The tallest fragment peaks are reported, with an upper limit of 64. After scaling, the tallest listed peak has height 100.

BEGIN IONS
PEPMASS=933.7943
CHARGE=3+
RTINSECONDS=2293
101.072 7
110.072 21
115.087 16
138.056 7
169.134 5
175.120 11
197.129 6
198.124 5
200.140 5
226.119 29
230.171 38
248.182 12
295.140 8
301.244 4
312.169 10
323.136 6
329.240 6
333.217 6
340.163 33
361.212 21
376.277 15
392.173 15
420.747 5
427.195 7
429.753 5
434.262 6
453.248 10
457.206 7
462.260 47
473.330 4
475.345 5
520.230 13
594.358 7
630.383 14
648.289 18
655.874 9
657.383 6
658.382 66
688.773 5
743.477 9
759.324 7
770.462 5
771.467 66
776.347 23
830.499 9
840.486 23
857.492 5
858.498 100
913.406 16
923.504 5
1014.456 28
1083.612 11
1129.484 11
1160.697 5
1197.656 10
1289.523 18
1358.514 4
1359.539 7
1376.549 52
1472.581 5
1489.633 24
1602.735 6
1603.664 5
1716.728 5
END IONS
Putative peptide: [+229.1629]-MTPVLSPQNLLSC[+57.0215]DTHQQQGC[+57.0215]R (confidence 0.99)
Modifications: a TMT 6/10/11-plex tag on the N-terminus, carbamidomethylation on C13 and carbamidomethylation on C21
Formula: C112[13C]4H192N35[15N]O38S3
Calculated monoisotopic mass: 2798.3465 Da
Cleavages seen: 18 of 21
Organism: Homo sapiens
Marked peaks:
858.498 → b6
771.467 → b5
658.382 → b4
1376.549 → y11
462.260 → b2
230.171 → tag ion
340.163 → int. PQN
226.119 → int. PQ
1014.456 → y8
1489.633 → y12
776.347 → y6
840.486 → b6-H2O
361.212 → b1
110.072 → Imm-H
648.289 → y5
1289.523 → y10
913.406 → y7
392.173 → y3
630.383 → a4
520.230 → y4
1083.612 → b8
1129.484 → y9
175.120 → y1
1197.656 → b9
453.248 → int. PQNL
830.499 → a6
743.477 → a5
759.324 → y6-NH3
427.195 → int. SPQN
101.072 → Imm-Q
457.206 → y7^2
333.217 → a1
434.262 → a2
197.129 → int. PV
198.124 → int. PQ-CO
169.134 → int. PV-CO
688.773 → y11^2

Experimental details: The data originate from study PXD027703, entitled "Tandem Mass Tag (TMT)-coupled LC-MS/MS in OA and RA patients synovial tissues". The sample comes from Homo sapiens. Conditions of this sample: run type: fraction series; material: synovial tissue; mixed groups: rheumatoid arthritis pools and osteoarthritis pools; extract: high pH reversed-phase peptide fraction. Digestion was done with trypsin. MS/MS on Q Exactive, fragmentation by HCD.